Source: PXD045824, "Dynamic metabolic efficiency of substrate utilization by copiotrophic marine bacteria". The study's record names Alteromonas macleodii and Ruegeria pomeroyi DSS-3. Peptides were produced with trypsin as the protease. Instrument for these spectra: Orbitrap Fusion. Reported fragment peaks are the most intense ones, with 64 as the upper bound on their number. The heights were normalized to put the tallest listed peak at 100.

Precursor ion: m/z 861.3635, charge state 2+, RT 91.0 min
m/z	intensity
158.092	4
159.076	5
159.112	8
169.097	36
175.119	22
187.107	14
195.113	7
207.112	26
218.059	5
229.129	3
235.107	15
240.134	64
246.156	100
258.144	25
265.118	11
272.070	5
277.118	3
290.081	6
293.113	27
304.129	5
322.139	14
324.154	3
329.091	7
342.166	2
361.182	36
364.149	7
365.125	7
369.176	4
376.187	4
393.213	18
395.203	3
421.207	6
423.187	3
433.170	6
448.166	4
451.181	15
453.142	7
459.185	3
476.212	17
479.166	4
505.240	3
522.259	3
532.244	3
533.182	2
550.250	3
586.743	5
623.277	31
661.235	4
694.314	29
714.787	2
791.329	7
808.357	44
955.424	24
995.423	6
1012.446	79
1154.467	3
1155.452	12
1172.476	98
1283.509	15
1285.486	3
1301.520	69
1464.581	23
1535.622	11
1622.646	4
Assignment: VSAYEC(+57.02)GFNAFDDAR - 0.99
Elemental formula: C74H104N20O26S | Theoretical neutral mass: 1720.7151 Da | Mass error: -1.6 ppm | Intensity explained: 94% | Protein's organism: Ruegeria pomeroyi | Order taken from the database: none
Matched peaks: 158.092: y1-17, 159.076: internal SA, 159.112: a2, 169.097: b2-18, 175.119: y1, 187.107: b2, 207.112: internal AY-28, 218.059: internal C(+57.02)G, 229.129: y2-17, 235.107: internal AY, 240.134: b3-18, 246.156: y2, 258.144: b3, 265.118: internal YE-28, 272.070: internal EC(+57.02)-18, 290.081: internal EC(+57.02), 293.113: internal YE, 304.129: internal SAY-18, 322.139: internal SAY, 361.182: y3, 364.149: internal AYE, 365.125: internal C(+57.02)GF, 393.213: a4, 421.207: b4, 451.181: internal SAYE, 453.142: internal YEC(+57.02), 459.185: y4-17, 476.212: y4, 479.166: internal C(+57.02)GFN, 522.259: a5, 532.244: b5-18, 550.250: b5, 586.743: y10^2, 623.277: y5, 694.314: y6, 791.329: y7-17, 808.357: y7, 955.424: y8, 995.423: y9-17, 1012.446: y9, 1154.467: y10-18, 1155.452: y10-17, 1172.476: y10, 1283.509: y11-18, 1301.520: y11, 1464.581: y12, 1535.622: y13, 1622.646: y14